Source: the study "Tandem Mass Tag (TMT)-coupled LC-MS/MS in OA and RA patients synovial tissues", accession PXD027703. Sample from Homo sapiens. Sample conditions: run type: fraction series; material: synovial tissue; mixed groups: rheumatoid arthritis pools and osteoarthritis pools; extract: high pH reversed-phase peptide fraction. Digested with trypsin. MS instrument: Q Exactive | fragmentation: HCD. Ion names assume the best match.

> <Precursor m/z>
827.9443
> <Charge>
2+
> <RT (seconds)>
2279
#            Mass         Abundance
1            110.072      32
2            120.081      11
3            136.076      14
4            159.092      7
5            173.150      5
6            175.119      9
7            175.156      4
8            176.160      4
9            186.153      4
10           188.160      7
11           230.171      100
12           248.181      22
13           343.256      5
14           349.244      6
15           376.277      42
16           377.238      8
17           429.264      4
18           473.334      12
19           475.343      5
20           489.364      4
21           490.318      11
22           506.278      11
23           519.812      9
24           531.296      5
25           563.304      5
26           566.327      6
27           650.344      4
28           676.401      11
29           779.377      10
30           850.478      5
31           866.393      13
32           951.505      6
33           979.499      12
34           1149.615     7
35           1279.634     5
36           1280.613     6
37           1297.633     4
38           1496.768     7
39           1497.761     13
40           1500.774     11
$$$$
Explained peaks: {"120.081": "immonium F", "159.092": "immonium W", "230.171": "tag ion", "349.244": "a1", "376.277": "y1", "377.238": "b1", "490.318": "y2", "506.278": "b2", "563.304": "b3", "650.344": "b4", "676.401": "y3", "779.377": "b5", "951.505": "a7", "979.499": "b7", "1149.615": "y8", "1279.634": "b9"}
Rank 1: (tmt)-FEGSESLWNK(tmt)
Reliability: 0.99
Competing matches: none
Mods: a TMT 6/10/11-plex tag on the N-terminus and a TMT 6/10/11-plex tag on K10 | Molecular formula: C70[13C]8H117N15[15N]2O22 | Calculated mass: 1653.8768 Da | Bonds covered: 8 of 9 | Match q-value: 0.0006 | Organism: Homo sapiens